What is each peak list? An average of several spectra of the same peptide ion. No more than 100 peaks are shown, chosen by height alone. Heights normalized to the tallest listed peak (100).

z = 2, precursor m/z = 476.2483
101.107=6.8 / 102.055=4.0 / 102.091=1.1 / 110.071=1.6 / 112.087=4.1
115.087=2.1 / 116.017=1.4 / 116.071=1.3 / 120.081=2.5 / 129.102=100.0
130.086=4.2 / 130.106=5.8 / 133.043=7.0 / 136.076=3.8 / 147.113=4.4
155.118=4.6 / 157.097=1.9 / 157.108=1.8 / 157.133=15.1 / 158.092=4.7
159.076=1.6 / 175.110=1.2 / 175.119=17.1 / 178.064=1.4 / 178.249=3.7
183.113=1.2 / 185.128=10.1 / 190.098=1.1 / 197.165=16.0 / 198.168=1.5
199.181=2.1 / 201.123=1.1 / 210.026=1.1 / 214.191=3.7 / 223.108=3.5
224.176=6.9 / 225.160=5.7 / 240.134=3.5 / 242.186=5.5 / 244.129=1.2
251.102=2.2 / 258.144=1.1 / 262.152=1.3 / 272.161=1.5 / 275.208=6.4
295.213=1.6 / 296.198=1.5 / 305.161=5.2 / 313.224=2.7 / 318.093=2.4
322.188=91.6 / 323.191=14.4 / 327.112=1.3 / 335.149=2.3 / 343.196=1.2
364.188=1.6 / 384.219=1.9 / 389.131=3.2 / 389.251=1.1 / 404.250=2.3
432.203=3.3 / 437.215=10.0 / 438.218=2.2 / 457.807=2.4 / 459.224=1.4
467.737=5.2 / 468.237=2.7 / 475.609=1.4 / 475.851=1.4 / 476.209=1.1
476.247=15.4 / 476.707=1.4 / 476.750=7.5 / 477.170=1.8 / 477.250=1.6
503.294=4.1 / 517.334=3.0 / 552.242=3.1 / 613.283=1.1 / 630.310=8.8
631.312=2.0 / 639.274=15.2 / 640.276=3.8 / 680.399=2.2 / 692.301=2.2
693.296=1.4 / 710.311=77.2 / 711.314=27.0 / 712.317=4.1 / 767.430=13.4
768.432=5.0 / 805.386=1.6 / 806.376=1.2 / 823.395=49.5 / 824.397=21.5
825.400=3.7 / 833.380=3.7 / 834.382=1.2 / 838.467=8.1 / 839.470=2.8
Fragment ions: y1 +R 175.119 | y2 +F 322.188 | y3 +D 437.215 | y4 +D 552.242 | y5 +S 639.274 | y6 +A 710.311 | y7 +L 823.395 | b2 +KL 242.186 | b3 +A 313.224 | b5^2+ +SD 258.144 | b6 +D 630.310 | y1-18 157.108 | y1-17 158.092 | y2-17 305.161 | y6-18 692.301 | y7-18 805.386 | y7-17 806.376 | b2-18 224.176 | b2-17 225.160 | b3-18 295.213 | b3-17 296.198 | b6-17 613.283 | a1 101.107 | a2 214.191 | precursor-17^2+ 467.737 | precursor^2+ 476.247 | internal LA-28 157.133 | internal AS 159.076 | internal LA 185.128 | internal LAS 272.161 | internal SDD 318.093 | internal ASDD 389.131 | R-17 immonium 112.087 | F immonium 120.081 | y2 13C 323.191 | y3 13C 438.218 | precursor-17^2+ 13C 468.237 | precursor^2+ 13C 476.750 | precursor^2+ 13C2 477.250 | b6 13C 631.312 | y5 13C 640.276 | y6-18 13C 693.296 | y6 13C 711.314 | y6 13C2 712.317 | y7 13C 824.397 | y7 13C2 825.400
Peptide matches:
  KLASDDFR 99%
Molecular formula: C41H66N12O14; Residues the ladder does not order: none

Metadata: Organism(s): Homo sapiens. The fragmentation method was HCD.